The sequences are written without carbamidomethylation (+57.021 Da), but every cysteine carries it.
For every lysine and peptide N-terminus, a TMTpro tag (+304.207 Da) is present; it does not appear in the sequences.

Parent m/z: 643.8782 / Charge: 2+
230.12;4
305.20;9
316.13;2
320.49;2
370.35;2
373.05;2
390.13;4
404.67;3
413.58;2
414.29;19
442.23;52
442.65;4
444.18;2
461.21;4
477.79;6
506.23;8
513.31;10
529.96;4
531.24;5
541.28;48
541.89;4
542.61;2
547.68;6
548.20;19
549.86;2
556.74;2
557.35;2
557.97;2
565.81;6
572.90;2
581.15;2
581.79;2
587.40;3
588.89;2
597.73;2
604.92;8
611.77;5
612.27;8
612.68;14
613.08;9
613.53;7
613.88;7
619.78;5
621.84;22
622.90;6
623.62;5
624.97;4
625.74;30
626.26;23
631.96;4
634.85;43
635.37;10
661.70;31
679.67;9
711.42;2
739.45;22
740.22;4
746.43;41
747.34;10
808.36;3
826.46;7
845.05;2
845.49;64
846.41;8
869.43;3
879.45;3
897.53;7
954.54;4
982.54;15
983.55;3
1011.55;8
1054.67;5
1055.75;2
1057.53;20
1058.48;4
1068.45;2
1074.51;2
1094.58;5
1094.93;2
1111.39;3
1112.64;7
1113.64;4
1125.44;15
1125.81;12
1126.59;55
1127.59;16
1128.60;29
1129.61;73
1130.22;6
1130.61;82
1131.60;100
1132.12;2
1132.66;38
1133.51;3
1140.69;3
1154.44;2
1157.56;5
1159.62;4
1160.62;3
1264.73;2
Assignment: HVVVSAGGTR [0.99]
Mods: only the fixed ones; Monoisotopic mass: 1285.7427 Da; Mass error: -0.7 ppm; Share of listed intensity explained: 33%; Backbone bonds with an ion: 8 of 9; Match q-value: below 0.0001; Protein match: Coenzyme A biosynthesis bifunctional protein CoaBC (coaBC, A0A291Q443); Protein positions: 190-199; Organism: Streptomyces formicae; Measured neutral mass: 1285.742 Da; Order taken from the database: none
Peak annotations:
* 316.13 = y3-NH3
* 390.13 = y4
* 414.29 = a1
* 442.23 = b1
* 444.18 = y5-NH3
* 461.21 = y5
* 513.31 = a2
* 531.24 = y6-NH3
* 541.28 = b2
* 548.20 = y6
* 634.85 = precursor-H2O++
* 711.42 = a4
* 739.45 = b4
* 746.43 = y8
* 747.34 = y8 iso1
* 826.46 = b5
* 845.49 = y9
* 846.41 = y9 iso1
* 879.45 = b6-H2O
* 897.53 = b6
* 954.54 = b7
* 1011.55 = b8
* 1094.58 = b9-H2O
* 1112.64 = b9
* 1113.64 = b9 iso1

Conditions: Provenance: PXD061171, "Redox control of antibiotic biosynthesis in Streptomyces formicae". The sample comes from Streptomyces formicae. Experimental condition: material: whole-cell biomass; medium: SFM agar; time: 5 days growth. enzyme=trypsin. Which instrument and fragmentation? Orbitrap Eclipse and CID. Low-resolution MS/MS; allow 0.5 m/z on fragment masses.